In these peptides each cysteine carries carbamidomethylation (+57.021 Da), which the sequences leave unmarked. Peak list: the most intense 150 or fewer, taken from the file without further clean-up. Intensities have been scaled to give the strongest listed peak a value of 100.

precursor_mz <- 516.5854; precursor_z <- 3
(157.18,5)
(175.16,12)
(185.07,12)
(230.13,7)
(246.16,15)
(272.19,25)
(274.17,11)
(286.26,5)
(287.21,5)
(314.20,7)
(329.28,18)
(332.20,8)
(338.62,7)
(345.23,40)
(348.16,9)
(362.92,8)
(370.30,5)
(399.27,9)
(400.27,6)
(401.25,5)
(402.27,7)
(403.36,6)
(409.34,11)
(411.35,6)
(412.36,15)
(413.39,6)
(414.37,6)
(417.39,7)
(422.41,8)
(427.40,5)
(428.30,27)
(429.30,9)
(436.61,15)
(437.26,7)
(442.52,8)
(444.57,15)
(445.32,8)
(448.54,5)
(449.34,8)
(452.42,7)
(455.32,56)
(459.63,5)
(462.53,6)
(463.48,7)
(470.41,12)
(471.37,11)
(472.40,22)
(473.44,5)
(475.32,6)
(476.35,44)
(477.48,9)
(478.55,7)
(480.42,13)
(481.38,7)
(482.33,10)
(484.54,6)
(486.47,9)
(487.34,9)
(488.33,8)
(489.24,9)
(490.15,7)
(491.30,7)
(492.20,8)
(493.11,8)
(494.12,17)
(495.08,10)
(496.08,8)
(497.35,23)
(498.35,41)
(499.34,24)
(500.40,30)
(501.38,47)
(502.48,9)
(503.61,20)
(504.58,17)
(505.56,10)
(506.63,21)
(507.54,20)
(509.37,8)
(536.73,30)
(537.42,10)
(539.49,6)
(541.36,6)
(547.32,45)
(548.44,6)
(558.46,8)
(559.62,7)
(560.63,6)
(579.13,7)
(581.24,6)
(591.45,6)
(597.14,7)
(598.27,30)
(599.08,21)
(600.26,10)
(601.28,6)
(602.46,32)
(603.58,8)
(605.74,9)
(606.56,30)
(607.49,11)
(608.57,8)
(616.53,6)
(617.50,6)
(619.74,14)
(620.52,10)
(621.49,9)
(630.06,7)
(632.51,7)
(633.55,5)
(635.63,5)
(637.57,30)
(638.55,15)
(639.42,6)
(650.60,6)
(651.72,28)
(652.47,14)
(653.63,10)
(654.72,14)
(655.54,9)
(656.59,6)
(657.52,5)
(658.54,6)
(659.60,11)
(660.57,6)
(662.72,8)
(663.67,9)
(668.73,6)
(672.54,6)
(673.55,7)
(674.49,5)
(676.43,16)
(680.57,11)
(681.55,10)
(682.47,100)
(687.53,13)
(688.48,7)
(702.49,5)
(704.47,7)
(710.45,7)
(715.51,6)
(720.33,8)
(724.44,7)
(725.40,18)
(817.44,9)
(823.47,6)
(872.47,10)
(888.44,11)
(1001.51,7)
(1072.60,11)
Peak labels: y1 at 175.16 | y2 at 246.16 | y3 at 345.23 | y4 at 476.35 | y5 at 547.32 | y6 at 676.43 | y7 at 823.47 | y7^2+ at 412.36 | y12^2+ at 682.47 | b2 at 185.07 | b4 at 411.35 | b7 at 725.40 | b8 at 872.47 | b9 at 1001.51 | b9^2+ at 501.38 | b10 at 1072.60 | b10^2+ at 536.73 | b11^2+ at 602.46 | b13^2+ at 687.53 | y4 iso1 at 477.48 | y5 iso1 at 548.44
Likeliest peptide: AIPEQDAFEAMVAR (0.99)
Mods: none; Formula: C67H106N18O22S; Calculated mass: 1546.7450 Da; Order taken from the database: A1-I2, P3-E4, Q5-A7

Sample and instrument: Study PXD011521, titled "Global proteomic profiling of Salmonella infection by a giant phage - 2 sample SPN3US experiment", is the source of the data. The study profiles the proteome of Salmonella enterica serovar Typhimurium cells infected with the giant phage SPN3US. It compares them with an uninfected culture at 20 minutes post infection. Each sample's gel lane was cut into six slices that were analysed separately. Digestion: trypsin. Instrument of acquisition: LTQ Orbitrap Velos. Fragment masses are of low resolution, good to about 0.5 m/z.